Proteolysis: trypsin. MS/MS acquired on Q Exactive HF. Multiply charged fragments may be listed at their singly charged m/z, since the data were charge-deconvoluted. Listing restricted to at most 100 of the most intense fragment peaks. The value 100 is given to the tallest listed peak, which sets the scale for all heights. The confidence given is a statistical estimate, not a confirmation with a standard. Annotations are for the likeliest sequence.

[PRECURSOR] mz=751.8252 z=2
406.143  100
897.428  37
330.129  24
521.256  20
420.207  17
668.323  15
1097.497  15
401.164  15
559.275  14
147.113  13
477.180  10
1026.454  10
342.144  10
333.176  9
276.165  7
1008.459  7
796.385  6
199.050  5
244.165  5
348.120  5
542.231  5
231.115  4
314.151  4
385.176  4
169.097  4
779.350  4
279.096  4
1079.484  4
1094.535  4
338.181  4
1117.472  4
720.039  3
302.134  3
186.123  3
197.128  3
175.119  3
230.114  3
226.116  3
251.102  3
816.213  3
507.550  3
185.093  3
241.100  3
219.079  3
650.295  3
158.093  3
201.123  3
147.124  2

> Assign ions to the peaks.
147.113: y1, 219.079: int M[Oxidation]A, 230.114: int TQ, 231.115: a2, 241.100: b2-H2O, 302.134: int AET, 333.176: y3, 342.144: b3-CH4SO, 348.120: int M[Oxidation]AE, 406.143: b3, 420.207: y4, 477.180: b4, 521.256: y5, 668.323: y6, 779.350: y7-NH3, 796.385: y7, 897.428: y8, 1008.459: y9-H2O, 1079.484: y10-H2O, 1097.497: y10

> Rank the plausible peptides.
1. [Gln->pyro-Glu]-QFM[Oxidation]AETQFTSGEK (confident)

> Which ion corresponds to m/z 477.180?
The peak at m/z 477.180 comes from b4, that is, the first 4 residues (QFMA), charge 1+.

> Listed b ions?
b3 and b4.

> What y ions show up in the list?
y1, y3, y4, y5, y6, y7, y8 and y10.

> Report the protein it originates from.
Caprin-1 (CAPRIN1, Q14444), residues 298 to 310.